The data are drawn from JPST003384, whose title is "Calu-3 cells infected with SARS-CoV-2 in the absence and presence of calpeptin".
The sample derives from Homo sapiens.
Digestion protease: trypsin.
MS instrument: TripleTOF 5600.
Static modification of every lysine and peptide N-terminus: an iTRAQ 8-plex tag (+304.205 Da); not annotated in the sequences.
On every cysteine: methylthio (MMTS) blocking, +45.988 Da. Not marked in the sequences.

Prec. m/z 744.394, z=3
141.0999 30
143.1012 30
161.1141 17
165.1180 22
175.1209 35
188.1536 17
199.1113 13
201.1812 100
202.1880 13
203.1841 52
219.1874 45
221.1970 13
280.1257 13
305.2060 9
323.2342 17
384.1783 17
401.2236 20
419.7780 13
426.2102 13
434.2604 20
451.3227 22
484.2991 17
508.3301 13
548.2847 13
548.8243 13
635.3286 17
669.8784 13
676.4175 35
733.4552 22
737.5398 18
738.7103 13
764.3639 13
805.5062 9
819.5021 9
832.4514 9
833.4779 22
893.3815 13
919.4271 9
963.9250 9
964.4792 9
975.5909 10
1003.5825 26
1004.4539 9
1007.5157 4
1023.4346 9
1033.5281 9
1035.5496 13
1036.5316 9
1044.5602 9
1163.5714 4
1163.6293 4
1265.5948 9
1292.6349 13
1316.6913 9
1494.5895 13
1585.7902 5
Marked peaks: y1 (175.1209), b3(2+) (484.2991), b2(2+) (419.7780), y4 (548.2847), b4(2+) (548.8243), b6(2+) (669.8784), precursor-17(3+) (738.7103), y6 (764.3639)
Sequence: KTEELEEESFPER
Estimated probability: 0.90
PTMs: only the fixed ones; Elemental formula: C83[13C]14H155N23[15N]2O34; Calculated mass: 2230.1579 Da; Bond coverage: 7 of 12; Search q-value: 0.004; From protein: Thyroid hormone receptor-associated protein 3 (THRAP3, Q9Y2W1); Taxon: Homo sapiens; Neutral mass: 2230.160 Da